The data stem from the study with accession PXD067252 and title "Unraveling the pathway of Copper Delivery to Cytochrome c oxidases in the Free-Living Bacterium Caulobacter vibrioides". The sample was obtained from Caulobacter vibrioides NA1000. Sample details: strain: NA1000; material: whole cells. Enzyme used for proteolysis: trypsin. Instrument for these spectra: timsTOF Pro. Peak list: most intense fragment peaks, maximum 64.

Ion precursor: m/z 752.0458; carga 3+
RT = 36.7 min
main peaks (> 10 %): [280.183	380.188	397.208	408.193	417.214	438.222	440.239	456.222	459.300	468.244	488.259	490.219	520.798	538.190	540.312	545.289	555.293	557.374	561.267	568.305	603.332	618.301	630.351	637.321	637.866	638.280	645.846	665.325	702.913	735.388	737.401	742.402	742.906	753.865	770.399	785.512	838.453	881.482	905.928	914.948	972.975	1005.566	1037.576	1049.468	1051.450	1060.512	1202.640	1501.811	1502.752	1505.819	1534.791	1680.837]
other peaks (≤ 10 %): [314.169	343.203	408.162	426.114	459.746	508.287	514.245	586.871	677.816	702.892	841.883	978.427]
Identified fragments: 456.22 [y4+] | 555.29 [y5+ +V] | 881.48 [y8+ +LNV] | 1037.58 [y10+ +GV] | 603.33 [y12++ +PA] | 702.89 [y15++ +AGA] | 1680.84 [y17+ +M[+15.9949]E] | 314.17 [b3+ +LAE] | 978.43 [b9+] | 1049.47 [b10+ +A] | 637.32 [y6-NH3+] | 630.35 [y13-NH3++] | 905.93 [y18-NH3++] | 408.16 [int. LM[+15.9949]M[+15.9949]]
Ranking:
#1 LAELM[+15.9949]M[+15.9949]EAGAPAGVLNVVHGDK [0.90]
PTMs: oxidation on M5 and oxidation on M6 | Elemental formula: C96H160N26O32S2 | Calculated monoisotopic mass: 2253.1133 Da | Precursor error: +1.0 ppm | Cleavages seen: 9 of 21 | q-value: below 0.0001 | Protein match: methylmalonate-semialdehyde dehydrogenase (CoA acylating) (CCNA_02357, A0A0H3CA89) | Species: Caulobacter vibrioides | Order not shown by the fragments: L1-E3, L4-M5, M6-E7, A8-G9, P11-A12, G13-V14, L15-V17, H19-K22